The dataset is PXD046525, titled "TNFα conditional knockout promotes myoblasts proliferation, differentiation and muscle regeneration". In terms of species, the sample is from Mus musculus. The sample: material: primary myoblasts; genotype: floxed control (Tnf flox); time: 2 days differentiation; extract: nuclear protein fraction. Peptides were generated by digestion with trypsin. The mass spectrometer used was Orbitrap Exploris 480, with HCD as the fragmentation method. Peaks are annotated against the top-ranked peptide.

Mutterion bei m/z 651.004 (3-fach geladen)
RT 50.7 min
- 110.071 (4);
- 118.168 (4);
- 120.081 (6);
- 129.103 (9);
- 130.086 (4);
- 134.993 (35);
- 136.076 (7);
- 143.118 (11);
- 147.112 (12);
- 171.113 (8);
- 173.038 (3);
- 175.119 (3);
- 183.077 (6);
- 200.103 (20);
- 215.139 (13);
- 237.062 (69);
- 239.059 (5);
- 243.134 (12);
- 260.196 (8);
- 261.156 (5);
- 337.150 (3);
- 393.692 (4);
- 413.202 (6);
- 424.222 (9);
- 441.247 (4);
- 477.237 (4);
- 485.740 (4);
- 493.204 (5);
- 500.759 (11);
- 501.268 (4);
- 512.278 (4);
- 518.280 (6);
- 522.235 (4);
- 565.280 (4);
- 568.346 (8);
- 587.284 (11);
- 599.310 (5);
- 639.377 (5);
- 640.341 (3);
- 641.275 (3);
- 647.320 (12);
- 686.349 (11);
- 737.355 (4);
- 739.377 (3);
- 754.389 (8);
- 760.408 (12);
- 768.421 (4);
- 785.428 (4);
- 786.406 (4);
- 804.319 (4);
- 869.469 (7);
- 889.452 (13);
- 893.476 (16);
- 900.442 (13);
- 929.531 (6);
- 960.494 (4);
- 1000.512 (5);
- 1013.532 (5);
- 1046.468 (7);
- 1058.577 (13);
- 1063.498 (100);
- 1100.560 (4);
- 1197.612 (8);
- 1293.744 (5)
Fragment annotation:
- 147.112: y1 +K
- 261.156: y2 +N
- 424.222: y3 +Y
- 587.284: y4 +Y
- 686.349: y5 +V
- 785.428: y6 +V
- 900.442: y7 +D
- 1013.532: y8 +I
- 1100.560: y9 +S
- 1197.612: y10 +P
- 599.310: y10²⁺
- 200.103: b2 +AQ
- 441.247: b4 +IQ
- 512.278: b5 +A
- 640.341: b6 +Q
- 754.389: b7 +N
- 129.103: y1-H2O
- 130.086: y1-NH3
- 647.320: y11-H2O²⁺
- 183.077: b2-NH3
- 737.355: b7-NH3
- 413.202: int PSID
- 477.237: int DVVY
- 136.076: immonium Y
Proposed peptide: AQIQAQNPSIDVVYYNK
Probability: 0.99
Calculated monoisotopic mass: 1949.9847 Da | Explained intensity: 28% | Protein: Sideroflexin-3 (Sfxn3, Q91V61) | Residues: 303-319 | Observed mass: 1949.990 Da